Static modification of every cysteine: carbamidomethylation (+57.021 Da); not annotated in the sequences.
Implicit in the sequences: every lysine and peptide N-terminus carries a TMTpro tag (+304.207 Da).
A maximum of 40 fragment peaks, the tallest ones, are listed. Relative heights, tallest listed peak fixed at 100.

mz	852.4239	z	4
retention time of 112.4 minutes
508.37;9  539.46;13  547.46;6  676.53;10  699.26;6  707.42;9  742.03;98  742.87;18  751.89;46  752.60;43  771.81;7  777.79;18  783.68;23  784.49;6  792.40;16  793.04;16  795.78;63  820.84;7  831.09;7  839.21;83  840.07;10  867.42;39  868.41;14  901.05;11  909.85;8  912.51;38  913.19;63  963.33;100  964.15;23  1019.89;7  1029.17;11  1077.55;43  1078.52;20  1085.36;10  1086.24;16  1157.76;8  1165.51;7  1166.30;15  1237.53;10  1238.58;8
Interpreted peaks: y2 at 508.37 | b6²⁺ at 539.46 | b2 at 547.46 | b8²⁺ at 676.53 | b3 at 707.42 | b9²⁺ at 742.03 | y11²⁺ at 751.89 | y18³⁺ at 777.79 | b10²⁺ at 792.40 | y12²⁺ at 795.78 | y13²⁺ at 839.21 | b4 at 867.42 | b4 isotope at 868.41 | b12²⁺ at 909.85 | y14²⁺ at 912.51 | y15²⁺ at 963.33 | b6 at 1077.55 | b6 isotope at 1078.52 | y18²⁺ at 1165.51 | b7 at 1237.53 | b7 isotope at 1238.58
Shortlist:
#1 NQCCPICNMTFSSPVVAQSHYLGK (99%)
Modifications: only the fixed ones
Elemental formula: C134[13C]14H234N36[15N]4O43S4
Theoretical neutral mass: 3405.6587 Da
Explained intensity: 68%
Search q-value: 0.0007
Source protein: Zinc finger protein 346 (ZNF346, Q9UL40)
Location: 133-156
Species: Homo sapiens
Observed mass: 3405.666 Da
Stretches of unproven order: N1-Q2, P5-I6, P14-L22, G23-K24

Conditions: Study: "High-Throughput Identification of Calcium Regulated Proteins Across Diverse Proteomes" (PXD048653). Organism: Homo sapiens. Proteolytic enzyme: trypsin. The mass spectrometer used was Orbitrap Eclipse, with CID as the fragmentation method. Fragment tolerance: 0.5 m/z.